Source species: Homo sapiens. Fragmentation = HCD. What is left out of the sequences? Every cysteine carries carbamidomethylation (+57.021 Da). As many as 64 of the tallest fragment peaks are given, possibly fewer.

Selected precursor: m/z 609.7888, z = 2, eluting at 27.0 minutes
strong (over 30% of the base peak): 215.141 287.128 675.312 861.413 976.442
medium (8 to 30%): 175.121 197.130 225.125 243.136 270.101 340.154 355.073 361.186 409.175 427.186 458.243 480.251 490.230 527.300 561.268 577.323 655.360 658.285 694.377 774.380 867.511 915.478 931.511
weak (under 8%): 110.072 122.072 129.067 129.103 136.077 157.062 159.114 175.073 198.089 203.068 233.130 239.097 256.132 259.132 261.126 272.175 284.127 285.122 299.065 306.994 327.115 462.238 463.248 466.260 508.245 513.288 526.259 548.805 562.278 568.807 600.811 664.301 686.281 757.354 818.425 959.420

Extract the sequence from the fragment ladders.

Converting the precursor at m/z 609.7888 (2+) to neutral mass gives 1217.563 Da.

y ladder, starting at 19.018 for water plus a proton, read from the C-terminus:
y1 175.121: +156.103 = R
y 361.186: +186.065 = possibly W, or A + D, or E + G (order not shown)
y 490.230: +129.044 = E
y 561.268: +71.038 = A
y 675.312: +114.044 = N
y 774.380: +99.068 = V
y 861.413: +87.033 = S
y 976.442: +115.029 = D
From the final y ion to the full peptide (MH+): 242.13 = possibly E + L/I, or K + N (order not shown)

From these steps alone: {242.13}DSVNAE{186.065}R.

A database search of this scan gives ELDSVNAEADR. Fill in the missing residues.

Gap 242.13 -> EL (242.127)
Gap 186.065 -> AD (186.064)
Its calculated mass is 1217.552 Da, and the precursor gives 1217.563.

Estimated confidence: 99%
Labelled peaks:
175.073	internal DS-28
175.121	y1
203.068	internal DS
215.141	a2
225.125	b2-18
243.136	b2
340.154	b3-18
361.186	y3
427.186	b4-18
490.230	y4
526.259	b5-18
561.268	y5
658.285	y6-17
675.312	y6
757.354	y7-17
774.380	y7
861.413	y8
959.420	y9-17
976.442	y9